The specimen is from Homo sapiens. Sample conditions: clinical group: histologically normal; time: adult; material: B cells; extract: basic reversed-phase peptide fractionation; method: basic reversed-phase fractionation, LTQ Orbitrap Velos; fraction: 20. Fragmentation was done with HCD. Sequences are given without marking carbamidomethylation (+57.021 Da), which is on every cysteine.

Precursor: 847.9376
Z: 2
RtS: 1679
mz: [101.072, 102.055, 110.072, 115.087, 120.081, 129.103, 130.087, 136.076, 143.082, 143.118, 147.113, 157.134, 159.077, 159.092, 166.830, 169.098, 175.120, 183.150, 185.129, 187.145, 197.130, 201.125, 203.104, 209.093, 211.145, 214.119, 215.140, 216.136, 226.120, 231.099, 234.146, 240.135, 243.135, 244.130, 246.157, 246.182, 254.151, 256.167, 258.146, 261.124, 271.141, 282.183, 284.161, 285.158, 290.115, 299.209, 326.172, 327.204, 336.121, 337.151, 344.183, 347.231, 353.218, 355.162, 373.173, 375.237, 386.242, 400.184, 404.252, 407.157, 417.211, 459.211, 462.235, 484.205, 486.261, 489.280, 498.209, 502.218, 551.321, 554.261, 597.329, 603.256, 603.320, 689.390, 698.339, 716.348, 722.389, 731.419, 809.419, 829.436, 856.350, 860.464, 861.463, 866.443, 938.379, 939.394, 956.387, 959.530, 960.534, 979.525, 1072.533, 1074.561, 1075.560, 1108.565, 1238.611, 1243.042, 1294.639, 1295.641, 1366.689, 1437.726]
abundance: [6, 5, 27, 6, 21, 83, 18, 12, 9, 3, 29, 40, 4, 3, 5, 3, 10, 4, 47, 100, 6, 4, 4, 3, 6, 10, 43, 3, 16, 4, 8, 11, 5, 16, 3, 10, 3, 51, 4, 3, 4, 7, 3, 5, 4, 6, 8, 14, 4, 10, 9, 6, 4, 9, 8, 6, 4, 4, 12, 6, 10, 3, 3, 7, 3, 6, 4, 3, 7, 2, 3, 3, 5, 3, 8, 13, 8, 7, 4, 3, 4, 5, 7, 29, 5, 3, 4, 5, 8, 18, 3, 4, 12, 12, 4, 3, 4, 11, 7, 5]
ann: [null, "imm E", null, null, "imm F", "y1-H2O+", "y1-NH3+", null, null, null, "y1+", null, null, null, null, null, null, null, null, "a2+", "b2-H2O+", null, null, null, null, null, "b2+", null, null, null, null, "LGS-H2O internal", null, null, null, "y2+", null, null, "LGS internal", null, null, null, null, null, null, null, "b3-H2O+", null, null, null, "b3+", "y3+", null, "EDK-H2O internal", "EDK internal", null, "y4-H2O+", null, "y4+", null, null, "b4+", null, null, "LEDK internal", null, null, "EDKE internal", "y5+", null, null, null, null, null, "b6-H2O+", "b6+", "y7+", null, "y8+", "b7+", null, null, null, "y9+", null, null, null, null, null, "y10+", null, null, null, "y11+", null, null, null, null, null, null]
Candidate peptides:
1. TLEDKELGSGNFGTVK: almost certain
Calculated mass: 1693.8523 Da | Explained intensity: 48% | Cleavages seen: 13 of 15 | Source protein: Tyrosine-protein kinase SYK (SYK, P43405) | Residues: 371-386 | Measured neutral mass: 1693.861 Da | Order not fixed by the main ion series: T1-L2, G10-N11
Apparently also in the isolation window: ALAAAGYDVEKNNSRI (2+, m/z 846.44): b2+ 185.129, b3+ 256.167, b4+ 327.204, y3+ 375.237, y4+ 489.280, y5+ 603.320, y6+ 731.419, y7+ 860.464, y8+ 959.530, y9+ 1074.561, y11+ 1294.639